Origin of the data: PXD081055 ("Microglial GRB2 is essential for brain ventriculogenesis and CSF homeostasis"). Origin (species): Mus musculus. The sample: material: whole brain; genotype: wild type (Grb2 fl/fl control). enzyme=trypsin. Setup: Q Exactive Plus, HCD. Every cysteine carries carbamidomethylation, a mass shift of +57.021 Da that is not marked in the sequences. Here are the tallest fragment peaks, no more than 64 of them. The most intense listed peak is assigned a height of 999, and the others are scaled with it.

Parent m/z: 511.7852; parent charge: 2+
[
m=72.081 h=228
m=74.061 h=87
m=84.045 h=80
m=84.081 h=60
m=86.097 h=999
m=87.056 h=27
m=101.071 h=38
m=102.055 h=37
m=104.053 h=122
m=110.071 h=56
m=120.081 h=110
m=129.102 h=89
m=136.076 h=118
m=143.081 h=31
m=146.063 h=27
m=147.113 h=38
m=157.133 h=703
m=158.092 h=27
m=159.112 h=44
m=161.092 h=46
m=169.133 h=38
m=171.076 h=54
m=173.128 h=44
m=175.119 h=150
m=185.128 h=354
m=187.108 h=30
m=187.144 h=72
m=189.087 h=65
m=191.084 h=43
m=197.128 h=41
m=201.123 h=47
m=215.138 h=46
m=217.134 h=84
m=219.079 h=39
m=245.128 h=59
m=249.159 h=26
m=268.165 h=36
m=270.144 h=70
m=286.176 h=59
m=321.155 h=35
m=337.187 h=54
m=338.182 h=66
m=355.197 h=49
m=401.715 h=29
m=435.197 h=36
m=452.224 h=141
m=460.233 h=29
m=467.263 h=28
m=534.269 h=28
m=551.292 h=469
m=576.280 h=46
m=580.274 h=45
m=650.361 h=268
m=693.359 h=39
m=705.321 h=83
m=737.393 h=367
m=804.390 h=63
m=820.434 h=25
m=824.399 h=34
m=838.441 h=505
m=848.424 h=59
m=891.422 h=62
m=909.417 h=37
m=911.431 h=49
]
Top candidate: ALTSVVNYR
Posterior probability: 0.99
Other candidates: nothing close
PTMs: none; Mass error: +0.2 ppm; Matched intensity: 75%; Neutral mass: 1021.556 Da; Order not shown by the fragments: A1-L2
Fragment annotation:
[
m=72.081 h=228 "Imm-V"
m=74.061 h=87 "Imm-T"
m=84.045 h=80 "unknown"
m=84.081 h=60 "unknown"
m=86.097 h=999 "Imm-L/I"
m=87.056 h=27 "Imm-N"
m=101.071 h=38 "unknown"
m=102.055 h=37 "unknown"
m=104.053 h=122 "unknown"
m=110.071 h=56 "unknown"
m=120.081 h=110 "unknown"
m=129.102 h=89 "unknown"
m=136.076 h=118 "Imm-Y"
m=143.081 h=31 "unknown"
m=146.063 h=27 "unknown"
m=147.113 h=38 "unknown"
m=157.133 h=703 "a2"
m=158.092 h=27 "y1-17"
m=159.112 h=44 "internal SV-28"
m=161.092 h=46 "internal TS-28"
m=169.133 h=38 "unknown"
m=171.076 h=54 "internal TS-18"
m=173.128 h=44 "unknown"
m=175.119 h=150 "y1"
m=185.128 h=354 "b2"
m=187.108 h=30 "internal SV"
m=187.144 h=72 "internal LT-28"
m=189.087 h=65 "internal TS"
m=191.084 h=43 "unknown"
m=197.128 h=41 "internal LT-18"
m=201.123 h=47 "unknown"
m=215.138 h=46 "internal LT"
m=217.134 h=84 "unknown"
m=219.079 h=39 "unknown"
m=245.128 h=59 "unknown"
m=249.159 h=26 "unknown"
m=268.165 h=36 "b3-18"
m=270.144 h=70 "unknown"
m=286.176 h=59 "b3"
m=321.155 h=35 "y2-17"
m=337.187 h=54 "unknown"
m=338.182 h=66 "y2"
m=355.197 h=49 "b4-18"
m=401.715 h=29 "unknown"
m=435.197 h=36 "y3-17"
m=452.224 h=141 "y3"
m=460.233 h=29 "unknown"
m=467.263 h=28 "y8-18(2+)"
m=534.269 h=28 "y4-17"
m=551.292 h=469 "y4"
m=576.280 h=46 "unknown"
m=580.274 h=45 "unknown"
m=650.361 h=268 "y5"
m=693.359 h=39 "unknown"
m=705.321 h=83 "unknown"
m=737.393 h=367 "y6"
m=804.390 h=63 "unknown"
m=820.434 h=25 "y7-18"
m=824.399 h=34 "unknown"
m=838.441 h=505 "y7"
m=848.424 h=59 "unknown"
m=891.422 h=62 "unknown"
m=909.417 h=37 "unknown"
m=911.431 h=49 "unknown"
]
Probably mixed in: LSMINTMSK [z=2] - 147.113 (y1), 201.123 (b2), 580.274 (y5), 693.359 (y6), 824.399 (y7), 911.431 (y8)